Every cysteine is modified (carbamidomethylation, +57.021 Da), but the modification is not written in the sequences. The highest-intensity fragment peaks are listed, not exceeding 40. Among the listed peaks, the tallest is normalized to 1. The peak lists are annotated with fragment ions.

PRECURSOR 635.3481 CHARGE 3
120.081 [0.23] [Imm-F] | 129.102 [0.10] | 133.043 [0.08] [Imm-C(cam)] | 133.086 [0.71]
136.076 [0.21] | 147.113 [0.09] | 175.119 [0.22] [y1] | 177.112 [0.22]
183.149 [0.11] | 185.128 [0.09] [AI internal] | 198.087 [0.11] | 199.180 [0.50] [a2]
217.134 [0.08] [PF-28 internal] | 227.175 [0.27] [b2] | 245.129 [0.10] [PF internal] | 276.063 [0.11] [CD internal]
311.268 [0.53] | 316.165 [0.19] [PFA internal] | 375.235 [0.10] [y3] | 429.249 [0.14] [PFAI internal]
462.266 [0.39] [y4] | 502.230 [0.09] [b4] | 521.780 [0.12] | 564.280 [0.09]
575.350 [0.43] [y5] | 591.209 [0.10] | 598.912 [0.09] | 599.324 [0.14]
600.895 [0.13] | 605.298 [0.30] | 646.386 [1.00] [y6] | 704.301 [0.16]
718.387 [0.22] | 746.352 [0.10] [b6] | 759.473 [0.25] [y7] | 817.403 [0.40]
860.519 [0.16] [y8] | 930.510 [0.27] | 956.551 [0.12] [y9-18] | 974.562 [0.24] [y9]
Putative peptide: ILCDPFAINTLALSTVR (99%)
Modified residues: only the fixed ones
Molecular formula: C85H142N22O25S
Theoretical neutral mass: 1903.0237 Da
Explained intensity: 55%
Bonds covered: 11 of 16
Source protein: Negative elongation factor B (NELFB, Q8WX92)
Position in protein: 304-320
Species: Homo sapiens
Measured neutral mass: 1903.022 Da
Residues whose order the peaks leave open: C3-D4, P5-F6, A7-I8, T15-V16

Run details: The sample comes from Homo sapiens. Conditions of this sample: material: colorectal tissue, microdissected cells (FFPE); clinical group: normal mucosa. Ion dissociation was performed by HCD.